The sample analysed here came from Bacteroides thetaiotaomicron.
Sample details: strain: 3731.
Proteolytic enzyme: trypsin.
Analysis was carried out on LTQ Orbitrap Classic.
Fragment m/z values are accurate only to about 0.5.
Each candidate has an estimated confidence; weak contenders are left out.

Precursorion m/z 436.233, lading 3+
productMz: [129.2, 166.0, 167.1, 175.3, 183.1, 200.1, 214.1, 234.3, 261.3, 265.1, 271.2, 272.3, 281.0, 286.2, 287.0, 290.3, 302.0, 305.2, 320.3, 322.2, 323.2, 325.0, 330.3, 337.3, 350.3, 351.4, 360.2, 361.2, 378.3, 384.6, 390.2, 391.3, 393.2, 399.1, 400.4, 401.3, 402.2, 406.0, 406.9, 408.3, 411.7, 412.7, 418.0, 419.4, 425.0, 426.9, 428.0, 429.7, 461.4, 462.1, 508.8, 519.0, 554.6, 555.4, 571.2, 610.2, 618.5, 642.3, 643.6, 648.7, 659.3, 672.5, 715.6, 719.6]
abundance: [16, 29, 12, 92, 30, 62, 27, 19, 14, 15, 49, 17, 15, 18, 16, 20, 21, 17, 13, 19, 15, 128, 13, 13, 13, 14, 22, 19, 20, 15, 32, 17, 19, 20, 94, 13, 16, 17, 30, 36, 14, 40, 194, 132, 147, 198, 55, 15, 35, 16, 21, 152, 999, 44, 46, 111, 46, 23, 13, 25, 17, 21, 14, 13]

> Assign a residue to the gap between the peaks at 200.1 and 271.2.
The gap comes to 71.1. The residue that fits is alanine (A), residue mass 71.0.

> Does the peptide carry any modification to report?
No, none.

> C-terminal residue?
Lysine [K].

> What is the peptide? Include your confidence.
AQADAMAPIYKK
Estimated confidence: 99%

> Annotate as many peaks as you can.
554.6 y10++, 519.0 y9++, 325.0 y5++, 200.1 b2+, 271.2 b3+, 618.5 y11++, 461.4 y8++, 183.1 b2-NH3+, 642.3 b7-NH3+